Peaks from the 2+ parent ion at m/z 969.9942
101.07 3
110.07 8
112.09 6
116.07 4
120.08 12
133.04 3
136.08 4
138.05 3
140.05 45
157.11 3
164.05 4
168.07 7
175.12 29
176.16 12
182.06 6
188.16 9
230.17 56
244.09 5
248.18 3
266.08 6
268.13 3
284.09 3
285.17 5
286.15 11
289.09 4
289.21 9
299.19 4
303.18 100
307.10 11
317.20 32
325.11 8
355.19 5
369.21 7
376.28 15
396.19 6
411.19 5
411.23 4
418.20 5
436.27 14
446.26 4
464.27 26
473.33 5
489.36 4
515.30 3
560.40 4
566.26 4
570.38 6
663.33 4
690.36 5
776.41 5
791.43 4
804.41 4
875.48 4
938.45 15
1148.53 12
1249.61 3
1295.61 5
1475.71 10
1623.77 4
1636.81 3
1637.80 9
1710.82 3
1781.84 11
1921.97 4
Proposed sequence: [TMT6plex]-SFPENTNEFIIDQR - 0.99
PTMs: a TMT 6/10/11-plex tag on the N-terminus | Molecular formula: C83[13C]4H132N21[15N]O28 | Theoretical neutral mass: 1937.9686 Da | Observed mass: 1937.974 Da | Residues the ladder does not order: P3-E4, T6-E8
Ions assigned: y(1)+ (175.12); y(2)+ (303.18); y(3)+ (418.20); y(10)+ (1249.61); y(12)+ (1475.71); b(1)+ (317.20); b(2)+ (464.27); b(4)+ (690.36); b(5)+ (804.41); b(8)+ (1148.53); b(9)+ (1295.61); b(12)+ (1636.81); y(1)-H2O+ (157.11); y(2)-H2O+ (285.17); y(2)-NH3+ (286.15); b(2)-H2O+ (446.26); a(1)+ (289.21); a(2)+ (436.27); a(5)+ (776.41); internal-EN (244.09); imm. Q (101.07); imm. R-NH3 (112.09); imm. F (120.08); tag ion (230.17)

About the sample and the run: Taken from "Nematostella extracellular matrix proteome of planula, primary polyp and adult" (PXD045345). Sample origin: Nematostella vectensis. Sample details: material: decellularized mesoglea (extracellular matrix). The digest was prepared with trypsin. Spectra from Q Exactive.